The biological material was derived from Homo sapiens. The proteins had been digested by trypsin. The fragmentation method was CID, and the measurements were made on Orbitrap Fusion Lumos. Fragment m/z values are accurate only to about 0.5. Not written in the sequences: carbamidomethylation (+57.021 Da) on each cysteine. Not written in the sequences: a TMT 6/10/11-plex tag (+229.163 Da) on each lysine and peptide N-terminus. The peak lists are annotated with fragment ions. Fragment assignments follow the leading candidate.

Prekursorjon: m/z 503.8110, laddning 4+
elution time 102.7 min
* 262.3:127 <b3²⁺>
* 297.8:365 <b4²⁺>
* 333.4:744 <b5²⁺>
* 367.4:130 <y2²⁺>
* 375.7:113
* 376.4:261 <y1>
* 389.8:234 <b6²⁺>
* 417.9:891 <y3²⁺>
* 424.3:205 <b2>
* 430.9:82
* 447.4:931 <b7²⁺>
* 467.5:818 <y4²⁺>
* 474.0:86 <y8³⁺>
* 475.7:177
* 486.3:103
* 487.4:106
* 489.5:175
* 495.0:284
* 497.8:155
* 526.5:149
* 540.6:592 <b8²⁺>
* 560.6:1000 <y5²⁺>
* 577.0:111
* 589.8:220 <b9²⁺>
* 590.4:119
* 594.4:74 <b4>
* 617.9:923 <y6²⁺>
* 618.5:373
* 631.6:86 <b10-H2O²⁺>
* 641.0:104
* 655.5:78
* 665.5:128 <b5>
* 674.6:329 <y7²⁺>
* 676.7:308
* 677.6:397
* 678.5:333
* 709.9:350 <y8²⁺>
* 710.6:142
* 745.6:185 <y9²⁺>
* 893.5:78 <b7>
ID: GHVAALDWVTKK
Assignment confidence: confident
Theoretical neutral mass: 2011.2187 Da
Mass error: -1.9 ppm
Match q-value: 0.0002
Observed mass: 2011.215 Da